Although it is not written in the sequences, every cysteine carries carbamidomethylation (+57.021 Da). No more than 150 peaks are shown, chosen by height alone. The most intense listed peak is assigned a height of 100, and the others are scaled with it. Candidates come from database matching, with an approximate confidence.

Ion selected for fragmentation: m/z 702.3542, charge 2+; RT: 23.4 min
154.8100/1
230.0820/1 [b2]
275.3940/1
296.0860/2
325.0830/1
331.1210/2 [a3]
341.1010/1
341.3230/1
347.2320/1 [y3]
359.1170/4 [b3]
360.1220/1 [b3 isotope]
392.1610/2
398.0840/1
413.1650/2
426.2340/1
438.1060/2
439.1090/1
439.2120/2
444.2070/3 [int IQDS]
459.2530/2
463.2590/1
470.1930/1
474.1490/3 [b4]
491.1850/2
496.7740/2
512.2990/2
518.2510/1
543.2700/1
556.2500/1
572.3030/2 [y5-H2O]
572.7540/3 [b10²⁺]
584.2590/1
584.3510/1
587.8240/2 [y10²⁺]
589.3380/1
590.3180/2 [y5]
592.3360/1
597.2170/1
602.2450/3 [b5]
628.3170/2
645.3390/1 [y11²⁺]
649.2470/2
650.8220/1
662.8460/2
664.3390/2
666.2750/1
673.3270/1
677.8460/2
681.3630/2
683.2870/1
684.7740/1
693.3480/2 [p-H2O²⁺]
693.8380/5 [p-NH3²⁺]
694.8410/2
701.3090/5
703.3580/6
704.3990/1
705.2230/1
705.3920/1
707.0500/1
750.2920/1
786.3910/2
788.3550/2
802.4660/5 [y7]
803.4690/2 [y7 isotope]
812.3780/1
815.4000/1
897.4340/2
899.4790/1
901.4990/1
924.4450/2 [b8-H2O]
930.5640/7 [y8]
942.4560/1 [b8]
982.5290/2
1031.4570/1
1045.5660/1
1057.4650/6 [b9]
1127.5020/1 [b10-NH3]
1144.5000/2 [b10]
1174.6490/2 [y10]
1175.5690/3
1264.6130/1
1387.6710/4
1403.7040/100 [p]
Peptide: NDEDKVIQDSLK (prob. 99%)
Mods: none; Formula: C58H98N16O24; Monoisotopic mass: 1402.6940 Da; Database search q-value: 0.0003; Organism: Flavobacterium johnsoniae; Stretches of unproven order: V6-I7, L11-K12

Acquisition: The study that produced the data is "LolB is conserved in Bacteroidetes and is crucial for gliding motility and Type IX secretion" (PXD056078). Organism: Flavobacterium johnsoniae. The protease here was trypsin. Instrument for these spectra: timsTOF Pro.